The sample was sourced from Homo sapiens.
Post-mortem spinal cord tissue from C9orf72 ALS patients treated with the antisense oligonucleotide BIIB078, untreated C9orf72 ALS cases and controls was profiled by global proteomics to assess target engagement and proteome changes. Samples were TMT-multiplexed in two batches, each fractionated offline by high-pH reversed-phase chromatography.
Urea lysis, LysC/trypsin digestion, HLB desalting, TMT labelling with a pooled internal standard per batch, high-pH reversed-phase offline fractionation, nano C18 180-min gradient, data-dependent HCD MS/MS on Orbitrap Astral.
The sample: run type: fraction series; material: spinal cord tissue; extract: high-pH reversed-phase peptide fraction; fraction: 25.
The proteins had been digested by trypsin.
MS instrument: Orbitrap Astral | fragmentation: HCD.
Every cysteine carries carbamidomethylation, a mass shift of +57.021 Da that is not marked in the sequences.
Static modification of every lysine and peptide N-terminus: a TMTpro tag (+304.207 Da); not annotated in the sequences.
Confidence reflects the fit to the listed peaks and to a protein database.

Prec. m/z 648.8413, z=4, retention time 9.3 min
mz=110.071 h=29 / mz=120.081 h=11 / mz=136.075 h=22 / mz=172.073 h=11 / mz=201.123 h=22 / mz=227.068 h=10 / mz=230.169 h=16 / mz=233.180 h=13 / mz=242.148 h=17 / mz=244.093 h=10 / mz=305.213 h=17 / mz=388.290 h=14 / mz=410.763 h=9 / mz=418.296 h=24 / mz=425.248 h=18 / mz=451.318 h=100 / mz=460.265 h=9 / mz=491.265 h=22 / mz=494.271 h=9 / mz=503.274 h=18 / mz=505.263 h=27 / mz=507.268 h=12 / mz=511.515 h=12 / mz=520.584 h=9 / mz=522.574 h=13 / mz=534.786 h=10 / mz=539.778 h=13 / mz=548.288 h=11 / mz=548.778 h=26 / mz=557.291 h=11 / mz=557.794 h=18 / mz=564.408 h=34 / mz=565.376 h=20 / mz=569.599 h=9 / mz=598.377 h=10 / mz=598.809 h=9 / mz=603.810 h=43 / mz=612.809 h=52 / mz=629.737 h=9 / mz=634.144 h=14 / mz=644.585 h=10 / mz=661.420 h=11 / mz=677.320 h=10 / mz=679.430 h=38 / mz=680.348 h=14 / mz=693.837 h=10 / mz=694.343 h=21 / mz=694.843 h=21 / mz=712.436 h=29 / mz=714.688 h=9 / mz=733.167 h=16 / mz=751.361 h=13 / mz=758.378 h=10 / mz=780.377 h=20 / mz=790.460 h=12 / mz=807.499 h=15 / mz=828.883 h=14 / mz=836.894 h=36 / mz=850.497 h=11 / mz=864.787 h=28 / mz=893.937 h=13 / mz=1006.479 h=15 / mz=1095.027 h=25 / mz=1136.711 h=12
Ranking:
- LFFHCSQYNGNLQDLK (0.99)
Mods: only the fixed ones
Formula: C105[13C]14H180N26[15N]4O32S
Theoretical neutral mass: 2591.3452 Da
Share of listed intensity explained: 60%
Bond coverage: 13 of 15
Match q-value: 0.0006
Protein: Cold shock domain-containing protein E1 (CSDE1, O75534)
Measured neutral mass: 2591.336 Da
Order taken from the database: G10-N11
Explained peaks:
  451.318 y1
  564.408 y2
  679.430 y3
  807.499 y4
  418.296 b1
  712.436 b3
  425.248 b4²⁺
  505.263 b5²⁺
  548.778 b6²⁺
  612.809 b7²⁺
  694.343 b8²⁺
  751.361 b9²⁺
  836.894 b11²⁺
  661.420 y3-H2O
  790.460 y4-NH3
  539.778 b6-H2O²⁺
  603.810 b7-H2O²⁺
  1006.479 b14-NH3²⁺
  644.585 precursor-NH3⁴⁺
  864.787 precursor³⁺
  172.073 NG internal
  242.148 LQ internal
  244.093 QD internal
  110.071 Imm-H
  120.081 Imm-F
  136.075 Imm-Y
  305.213 whole tag
  694.843 b8²⁺ iso1